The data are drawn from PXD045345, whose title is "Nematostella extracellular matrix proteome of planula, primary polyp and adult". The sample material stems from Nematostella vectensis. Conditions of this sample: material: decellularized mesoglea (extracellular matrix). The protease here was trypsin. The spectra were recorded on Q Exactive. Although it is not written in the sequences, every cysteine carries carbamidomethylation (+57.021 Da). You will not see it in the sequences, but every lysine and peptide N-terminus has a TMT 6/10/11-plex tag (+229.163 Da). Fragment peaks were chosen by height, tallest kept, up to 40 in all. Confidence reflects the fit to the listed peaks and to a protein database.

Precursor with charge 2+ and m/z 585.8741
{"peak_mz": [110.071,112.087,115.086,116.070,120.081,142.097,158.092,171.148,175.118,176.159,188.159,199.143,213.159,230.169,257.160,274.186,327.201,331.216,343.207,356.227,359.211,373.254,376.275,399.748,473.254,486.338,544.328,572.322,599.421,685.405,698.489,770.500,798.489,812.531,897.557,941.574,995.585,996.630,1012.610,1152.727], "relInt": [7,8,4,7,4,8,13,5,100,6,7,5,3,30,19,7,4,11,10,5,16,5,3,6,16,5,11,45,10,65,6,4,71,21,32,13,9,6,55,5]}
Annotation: [(175.118, "y1"), (274.186, "y2"), (373.254, "y3"), (486.338, "y4"), (599.421, "y5"), (698.489, "y6"), (812.531, "y7"), (359.211, "b1"), (473.254, "b2"), (572.322, "b3"), (685.405, "b4"), (798.489, "b5"), (897.557, "b6"), (996.630, "b7"), (158.092, "y1-NH3"), (257.160, "y2-NH3"), (356.227, "y3-NH3"), (331.216, "a1"), (544.328, "a3"), (171.148, "internal VV-CO"), (199.143, "internal VV"), (213.159, "internal VL"), (327.201, "internal NVL"), (112.087, "immonium R-NH3"), (230.169, "tag ion")]
Top candidate: ENVLLVVR
How sure: high
Mods: only the fixed ones; Error: +0.1 ppm; Matched intensity: 78%; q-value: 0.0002; Protein match: Dynein axonemal heavy chain 2 (NEMVEDRAFT_v1g173194, A7SQG6); Measured neutral mass: 1169.734 Da; Residues whose order the peaks leave open: none